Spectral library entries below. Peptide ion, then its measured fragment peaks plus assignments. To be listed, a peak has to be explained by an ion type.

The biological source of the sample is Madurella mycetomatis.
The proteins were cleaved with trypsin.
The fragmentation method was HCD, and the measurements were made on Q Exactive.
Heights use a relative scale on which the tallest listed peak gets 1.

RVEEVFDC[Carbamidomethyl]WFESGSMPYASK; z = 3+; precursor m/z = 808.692
145.061/0.025 int SG
147.113/0.095 y1
159.092/0.862 imm(W)
214.084/0.024 int SGS-H2O
216.135/0.028 y2-H2O
219.080/0.050 int SM
232.092/0.051 int SGS
233.128/0.224 int PY-CO
234.146/0.170 y2
235.107/0.035 int YA
249.123/0.133 b4-NH3++
259.094/0.036 int EE
261.122/0.312 int PY
263.102/0.100 int FD
276.065/0.046 int DC[Carbamidomethyl]
277.118/0.100 int FE
287.170/0.030 y3-H2O
305.182/0.248 y3
332.160/0.226 int PYA
385.219/0.085 b3
419.193/0.082 int PYAS
463.196/0.033 int WFE
468.246/0.089 y4
486.266/0.043 a4
497.235/0.055 b4-NH3
514.262/0.276 b4
547.288/0.116 y5-H2O
550.230/0.038 int WFES
565.299/0.897 y5
585.332/0.071 a5
613.330/0.388 b5
696.335/0.096 y6
732.404/0.129 a6
760.398/0.225 b6
783.368/0.075 y7
840.391/0.167 y8
858.400/0.107 b7-NH3
875.425/1.000 b7
927.420/0.343 y9
1007.466/0.094 a8
1035.456/0.615 b8
1056.458/0.153 y10
1193.542/0.380 a9
1203.527/0.093 y11
1221.532/0.253 b9
Certainty: 99%

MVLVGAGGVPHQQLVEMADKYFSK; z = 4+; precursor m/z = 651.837
147.112/0.105 y1
186.087/0.089 int GAG
203.121/1.000 a2
228.133/0.064 int VGA
231.116/0.595 b2
234.144/0.098 y2
243.108/0.068 int GAGG
270.180/0.081 int LVG
341.217/0.054 int QLV
344.201/0.189 b3
363.177/0.108 int PHQ
381.212/0.118 y3
429.722/0.047 y7++
491.238/0.094 int PHQQ
544.270/0.140 y4
604.319/0.104 int PHQQL
672.367/0.134 y5
703.385/0.103 int PHQQLV
787.400/0.080 y6
858.434/0.121 y7
862.418/0.043 y14++
902.446/0.058 y15-NH3++
910.948/0.068 y15++
989.482/0.096 y8
1118.510/0.047 y9
1217.589/0.066 y10
1330.676/0.048 y11
1441.716/0.053 y12-NH3
1458.735/0.053 y12
Certainty: 99%